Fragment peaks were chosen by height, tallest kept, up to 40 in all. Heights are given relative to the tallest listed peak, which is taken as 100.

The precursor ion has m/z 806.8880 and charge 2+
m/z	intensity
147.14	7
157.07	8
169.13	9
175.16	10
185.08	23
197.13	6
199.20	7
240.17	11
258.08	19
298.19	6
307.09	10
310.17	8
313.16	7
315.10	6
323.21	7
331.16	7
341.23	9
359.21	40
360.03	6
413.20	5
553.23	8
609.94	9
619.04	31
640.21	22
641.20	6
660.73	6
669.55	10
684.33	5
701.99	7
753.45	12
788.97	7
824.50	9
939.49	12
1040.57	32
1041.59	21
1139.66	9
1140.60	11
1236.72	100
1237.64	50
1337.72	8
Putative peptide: SSTTPVTDAISGGEYK (confidence 0.99)
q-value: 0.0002 | Protein match: SLH domain-containing protein (Ccel_3398, B8I1Q1) | Organism: Ruminiclostridium cellulolyticum | Measured neutral mass: 1611.761 Da
Fragment ions:
  1236.72 y12
  1237.64 y12 M+1
  359.21 b4-H2O
  1040.57 y10
  619.04 y12++
  640.21 y6
  1041.59 y10 M+1
  258.08 b3-H2O
  939.49 y9
  753.45 y7
  669.55 y13++
  175.16 b2
  824.50 y8
  1139.66 y11
  609.94 y12-H2O++
  157.07 b2-H2O
  553.23 y5
  310.17 y2
  1337.72 y13
  641.20 y6 M+1
  360.03 b4-H2O M+1

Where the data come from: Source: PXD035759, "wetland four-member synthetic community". The sample: organism: Ruminiclostridium cellulolyticum + Desulfovibrio vulgaris + Methanospirillum hungatei + Methanosaeta concilii; strain: H10 + Hildenborough + JF-1 + GP6; material: cells (quad-culture cell pellet); medium: modified VM medium with 10 g/L cellulose. Peptides were produced with trypsin as the protease. The spectra come from LTQ Orbitrap Elite, and fragmentation was by HCD. Expect fragment mass errors of up to 0.5 m/z.